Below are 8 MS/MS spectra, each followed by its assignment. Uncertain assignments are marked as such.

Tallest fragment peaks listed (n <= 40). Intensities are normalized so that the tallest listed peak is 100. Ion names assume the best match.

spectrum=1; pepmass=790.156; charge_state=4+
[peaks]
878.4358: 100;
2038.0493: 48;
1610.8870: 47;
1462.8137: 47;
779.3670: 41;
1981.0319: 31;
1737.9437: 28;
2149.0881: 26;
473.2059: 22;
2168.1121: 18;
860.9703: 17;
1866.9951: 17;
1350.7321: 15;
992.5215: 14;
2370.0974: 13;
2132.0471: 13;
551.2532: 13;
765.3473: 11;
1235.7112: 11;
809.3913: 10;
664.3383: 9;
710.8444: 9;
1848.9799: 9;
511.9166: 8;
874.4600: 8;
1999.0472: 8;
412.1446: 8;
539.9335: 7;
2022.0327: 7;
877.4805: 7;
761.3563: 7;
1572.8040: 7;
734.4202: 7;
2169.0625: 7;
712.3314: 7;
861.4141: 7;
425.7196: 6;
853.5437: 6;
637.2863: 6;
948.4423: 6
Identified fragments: no ion series assigned
Call: unidentified

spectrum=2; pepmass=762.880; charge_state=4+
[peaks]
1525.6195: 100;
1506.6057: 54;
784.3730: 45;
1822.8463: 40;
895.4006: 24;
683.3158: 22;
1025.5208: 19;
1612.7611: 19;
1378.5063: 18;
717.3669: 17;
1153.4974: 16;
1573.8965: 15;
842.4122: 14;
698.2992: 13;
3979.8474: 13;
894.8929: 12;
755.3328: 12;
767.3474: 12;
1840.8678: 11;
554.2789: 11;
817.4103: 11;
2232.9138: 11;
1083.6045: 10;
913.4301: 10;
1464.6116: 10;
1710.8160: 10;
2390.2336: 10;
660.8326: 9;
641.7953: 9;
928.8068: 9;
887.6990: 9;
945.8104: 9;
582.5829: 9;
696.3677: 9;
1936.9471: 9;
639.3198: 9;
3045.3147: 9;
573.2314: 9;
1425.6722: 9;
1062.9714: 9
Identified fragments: y(4)+ = 554.2789; y(5)+ +E = 683.3158; y(6)+ +T = 784.3730; y(8)+ +LQ = 1025.5208; b(14)+ = 1710.8160; y(6)-NH3+ = 767.3474; y(7)-NH3+ = 895.4006; y(11)-H2O++ = 660.8326; b(15)-NH3+ = 1822.8463
Call: HPVEELLDSYHYQVELALQTENQHR [0.60]; alternatively anything else [0.40]

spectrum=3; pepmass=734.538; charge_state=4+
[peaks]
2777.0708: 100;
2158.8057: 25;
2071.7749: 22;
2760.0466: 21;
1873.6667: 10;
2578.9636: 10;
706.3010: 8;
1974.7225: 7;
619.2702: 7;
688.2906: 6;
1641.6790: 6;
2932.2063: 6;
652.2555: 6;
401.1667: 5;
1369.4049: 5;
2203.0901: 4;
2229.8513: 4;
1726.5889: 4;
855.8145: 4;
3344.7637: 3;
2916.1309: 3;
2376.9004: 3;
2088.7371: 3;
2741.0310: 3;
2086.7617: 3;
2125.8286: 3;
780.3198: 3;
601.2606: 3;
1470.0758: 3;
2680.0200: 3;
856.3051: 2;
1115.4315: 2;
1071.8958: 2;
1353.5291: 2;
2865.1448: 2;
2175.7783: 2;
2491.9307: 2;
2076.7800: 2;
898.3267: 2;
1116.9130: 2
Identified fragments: no ion series assigned
Call: no confident match

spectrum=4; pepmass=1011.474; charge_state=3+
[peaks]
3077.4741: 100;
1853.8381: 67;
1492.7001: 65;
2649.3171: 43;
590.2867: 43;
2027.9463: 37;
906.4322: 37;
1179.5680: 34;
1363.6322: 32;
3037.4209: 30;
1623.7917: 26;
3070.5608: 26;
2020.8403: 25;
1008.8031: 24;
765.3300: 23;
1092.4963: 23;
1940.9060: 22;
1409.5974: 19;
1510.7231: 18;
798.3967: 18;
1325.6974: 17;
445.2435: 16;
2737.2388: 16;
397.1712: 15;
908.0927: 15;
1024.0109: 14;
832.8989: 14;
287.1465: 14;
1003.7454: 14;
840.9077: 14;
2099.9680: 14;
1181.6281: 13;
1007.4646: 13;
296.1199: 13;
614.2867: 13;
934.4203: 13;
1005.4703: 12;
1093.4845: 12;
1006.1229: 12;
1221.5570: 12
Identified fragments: no ion series assigned
Call: unassigned

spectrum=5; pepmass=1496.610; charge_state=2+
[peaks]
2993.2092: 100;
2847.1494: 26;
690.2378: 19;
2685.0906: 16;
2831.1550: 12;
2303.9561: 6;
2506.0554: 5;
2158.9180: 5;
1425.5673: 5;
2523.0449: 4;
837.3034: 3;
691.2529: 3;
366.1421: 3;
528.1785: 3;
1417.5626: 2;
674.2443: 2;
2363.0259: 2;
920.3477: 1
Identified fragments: no ion series assigned
Call: no confident match

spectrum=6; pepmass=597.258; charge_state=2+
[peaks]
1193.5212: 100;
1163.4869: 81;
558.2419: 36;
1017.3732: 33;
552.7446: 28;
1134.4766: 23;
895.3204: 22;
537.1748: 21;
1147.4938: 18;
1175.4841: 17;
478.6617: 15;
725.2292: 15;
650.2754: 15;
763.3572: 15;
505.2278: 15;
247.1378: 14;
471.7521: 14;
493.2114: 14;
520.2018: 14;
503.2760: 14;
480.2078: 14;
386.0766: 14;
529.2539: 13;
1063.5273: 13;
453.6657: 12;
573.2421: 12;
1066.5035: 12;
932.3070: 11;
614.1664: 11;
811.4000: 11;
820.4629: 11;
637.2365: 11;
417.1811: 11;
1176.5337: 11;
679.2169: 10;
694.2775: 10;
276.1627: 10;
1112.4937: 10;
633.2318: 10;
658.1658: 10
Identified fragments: y(2)+ +TR = 276.1627; y(4)+ +GC[Carbamidomethyl] = 493.2114; b(5)+ = 573.2421; precursor+ = 1193.5212
Call: [Acetyl]-KGC[Carbamidomethyl]QGQGC[Carbamidomethyl]TR [0.25]; alternatively K[Acetyl]GC[Carbamidomethyl]QGQGC[Carbamidomethyl]TR [0.10]; alternatively anything else [0.65]

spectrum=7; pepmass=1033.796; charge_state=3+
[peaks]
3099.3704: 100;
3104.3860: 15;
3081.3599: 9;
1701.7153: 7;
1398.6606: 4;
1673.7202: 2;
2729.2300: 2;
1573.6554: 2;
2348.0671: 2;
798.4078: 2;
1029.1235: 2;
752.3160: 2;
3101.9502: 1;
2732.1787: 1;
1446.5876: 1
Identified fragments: no ion series assigned
Call: no reliable match

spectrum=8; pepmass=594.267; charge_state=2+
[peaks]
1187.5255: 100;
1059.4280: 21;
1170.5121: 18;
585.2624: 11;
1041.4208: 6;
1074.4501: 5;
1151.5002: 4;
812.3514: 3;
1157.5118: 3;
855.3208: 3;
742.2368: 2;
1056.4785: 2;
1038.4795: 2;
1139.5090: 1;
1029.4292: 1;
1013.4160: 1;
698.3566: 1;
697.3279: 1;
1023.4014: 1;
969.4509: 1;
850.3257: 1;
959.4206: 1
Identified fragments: no ion series assigned
Call: unknown

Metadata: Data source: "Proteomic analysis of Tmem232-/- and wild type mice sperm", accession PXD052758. Derived from Mus musculus. Digested with trypsin. These spectra were measured on timsTOF Pro. Fragment m/z values are singly charged equivalents where a charge could be assigned, and as recorded otherwise.